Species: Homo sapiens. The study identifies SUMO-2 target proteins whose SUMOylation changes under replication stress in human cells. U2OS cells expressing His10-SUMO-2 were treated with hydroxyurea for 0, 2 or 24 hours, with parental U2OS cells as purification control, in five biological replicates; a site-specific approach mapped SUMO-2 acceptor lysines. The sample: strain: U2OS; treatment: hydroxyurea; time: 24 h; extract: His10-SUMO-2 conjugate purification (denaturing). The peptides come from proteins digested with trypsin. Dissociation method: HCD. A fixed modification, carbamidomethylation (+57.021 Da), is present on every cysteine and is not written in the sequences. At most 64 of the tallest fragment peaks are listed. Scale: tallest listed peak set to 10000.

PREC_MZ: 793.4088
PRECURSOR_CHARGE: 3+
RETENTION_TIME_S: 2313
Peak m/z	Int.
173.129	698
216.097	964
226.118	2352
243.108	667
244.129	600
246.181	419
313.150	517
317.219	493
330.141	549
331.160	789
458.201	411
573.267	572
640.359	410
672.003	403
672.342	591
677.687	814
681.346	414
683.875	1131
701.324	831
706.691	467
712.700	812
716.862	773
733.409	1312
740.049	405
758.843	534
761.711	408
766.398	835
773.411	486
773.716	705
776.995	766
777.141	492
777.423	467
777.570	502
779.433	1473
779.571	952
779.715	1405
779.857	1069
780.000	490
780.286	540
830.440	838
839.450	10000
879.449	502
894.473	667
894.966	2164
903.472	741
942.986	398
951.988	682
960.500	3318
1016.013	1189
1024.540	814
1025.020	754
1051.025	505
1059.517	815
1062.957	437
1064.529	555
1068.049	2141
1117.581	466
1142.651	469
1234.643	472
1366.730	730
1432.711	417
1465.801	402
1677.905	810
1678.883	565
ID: (carb)-TVSQNQPDVSHTSRPSPSIAVK
Est. probability: 0.99
Molecular formula: C99H164N32O36 | Calculated monoisotopic mass: 2377.1986 Da | Error: +2.5 ppm | Intensity explained: 64% | Protein: Zinc finger and BTB domain-containing protein 21 (ZBTB21, Q9ULJ3) | Taxon: Homo sapiens | Residues the ladder does not order: P7-D8, T12-I19, V21-K22
Annotation: y2 (246.181), y3 (317.219), y11 (1142.651), y12²⁺ (640.359), y13 (1366.730), y13²⁺ (683.875), y14 (1465.801), y14²⁺ (733.409), y16 (1677.905), y16²⁺ (839.450), y17²⁺ (903.472), y18²⁺ (960.500), y19²⁺ (1024.540), y20²⁺ (1068.049), y21²⁺ (1117.581), b2 (244.129), b3 (331.160), b5 (573.267), b6 (701.324), y16-H2O²⁺ (830.440), y17-H2O²⁺ (894.473), y17-NH3²⁺ (894.966), y18-NH3²⁺ (951.988), y19-NH3²⁺ (1016.013), y20-NH3²⁺ (1059.517), b2-H2O (226.118), b3-H2O (313.150), int. SQ (216.097), int. QN (243.108), int. SQN (330.141), int. SQNQ (458.201)